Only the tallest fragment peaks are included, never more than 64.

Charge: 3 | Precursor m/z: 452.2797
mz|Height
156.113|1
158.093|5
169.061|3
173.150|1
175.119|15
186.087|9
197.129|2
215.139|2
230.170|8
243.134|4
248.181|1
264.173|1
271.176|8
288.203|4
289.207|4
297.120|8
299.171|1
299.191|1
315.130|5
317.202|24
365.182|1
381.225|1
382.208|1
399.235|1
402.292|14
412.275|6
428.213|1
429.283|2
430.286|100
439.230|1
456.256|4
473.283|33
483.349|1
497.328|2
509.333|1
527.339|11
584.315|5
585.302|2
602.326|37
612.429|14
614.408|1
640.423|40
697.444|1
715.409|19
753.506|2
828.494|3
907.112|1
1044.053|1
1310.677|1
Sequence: (tmt)-SLPLLEGQIR
P(correct): 0.99
Modified residues: a TMT 6/10/11-plex tag on the N-terminus; Elemental formula: C58[13C]4H108N15[15N]O17; Theoretical neutral mass: 1353.8183 Da; Explained intensity: 94%; Backbone bonds with an ion: 8 of 9; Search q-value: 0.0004; Protein match: Interferon-induced GTP-binding protein Mx2 (MX2, P20592); Taxon: Homo sapiens; Residues the ladder does not order: G7-Q8
Assignments: y1 +R 175.12; y2 +I 288.20; y4 +GQ 473.28; y5 +E 602.33; y6 +L 715.41; y7 +L 828.49; b1 +(tmt)-S 317.20; b2 +L 430.29; b3 +P 527.34; b4 +L 640.42; b5 +L 753.51; y1-NH3 158.09; y2-NH3 271.18; y3-NH3 399.24; y4-NH3 456.26; y5-H2O 584.32; y5-NH3 585.30; b2-H2O 412.28; b3-H2O 509.33; a1 289.21; a2 402.29; a4 612.43; int(GQ) 186.09; int(LE-CO) 215.14; int(LE) 243.13; int(EGQ-H2O) 297.12; int(GQI) 299.17; int(EGQ) 315.13; int(LEGQ) 428.21; tag ion 230.17

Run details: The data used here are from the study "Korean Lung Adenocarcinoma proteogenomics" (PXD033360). Sample organism: Homo sapiens. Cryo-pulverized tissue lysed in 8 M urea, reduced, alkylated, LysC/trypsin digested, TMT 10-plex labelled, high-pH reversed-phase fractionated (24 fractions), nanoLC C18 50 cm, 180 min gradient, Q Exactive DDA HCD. Protein digestion was performed with trypsin. Spectra were acquired by HCD fragmentation; the instrument was Q Exactive.